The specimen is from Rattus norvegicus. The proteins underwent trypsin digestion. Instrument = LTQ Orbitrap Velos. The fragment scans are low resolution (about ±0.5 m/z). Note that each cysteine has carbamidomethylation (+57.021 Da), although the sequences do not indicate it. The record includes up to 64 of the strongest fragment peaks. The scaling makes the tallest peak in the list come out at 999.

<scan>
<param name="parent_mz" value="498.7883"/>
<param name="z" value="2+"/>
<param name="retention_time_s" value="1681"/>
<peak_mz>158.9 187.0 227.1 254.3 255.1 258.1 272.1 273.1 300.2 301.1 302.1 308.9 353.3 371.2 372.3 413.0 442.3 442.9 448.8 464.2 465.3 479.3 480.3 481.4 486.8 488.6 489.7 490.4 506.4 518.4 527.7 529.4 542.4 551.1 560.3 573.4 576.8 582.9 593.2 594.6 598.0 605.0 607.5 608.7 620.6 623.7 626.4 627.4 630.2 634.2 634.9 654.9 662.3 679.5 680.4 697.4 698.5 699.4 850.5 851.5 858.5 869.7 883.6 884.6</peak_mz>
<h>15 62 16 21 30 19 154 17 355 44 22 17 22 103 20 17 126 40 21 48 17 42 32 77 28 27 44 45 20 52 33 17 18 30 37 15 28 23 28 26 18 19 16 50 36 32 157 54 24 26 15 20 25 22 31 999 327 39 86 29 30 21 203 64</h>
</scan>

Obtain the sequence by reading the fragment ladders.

For precursor m/z 498.7883 and charge 2+: neutral mass 995.562 Da.

Reading from the C-terminal end, the y series starts at water plus a proton (19.018):
y? 479.3: +460.3 = residues left unassigned
y? 626.4: +147.1 = F
y? 697.4: +71.0 = A
y? 883.6: +186.2 = W
Between the last y ion and the whole peptide (MH+): 113.0 = L/I

b ladder, read from the N-terminal end, beginning with a proton (1.007):
b2 300.2: +299.2 = a gap consistent with L/I + W
b3 371.2: +71.0 = A
b4 518.4: +147.2 = F
b? 850.5: +332.1 = residues left unassigned
From the last b ion to the whole peptide (MH+ - H2O): 128.1 = K/Q

Result: LWAF[332.1](K/Q), incomplete where a mass is shown. Each L may be isoleucine.

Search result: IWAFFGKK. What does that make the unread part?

FGK weighs 332.185, for the gap of 332.1.
The peptide's calculated mass is 995.559 Da.

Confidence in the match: 0.99
Peak annotations: 272.1 = a2, 300.2 = b2, 353.3 = b3-18, 371.2 = b3, 372.3 = b3 M+1, 442.3 = y7(2+), 479.3 = y4, 489.7 = parent-18(2+), 518.4 = b4, 626.4 = y5, 627.4 = y5 M+1, 680.4 = y6-17, 697.4 = y6, 698.5 = y6 M+1, 850.5 = b7, 851.5 = b7 M+1, 883.6 = y7, 884.6 = y7 M+1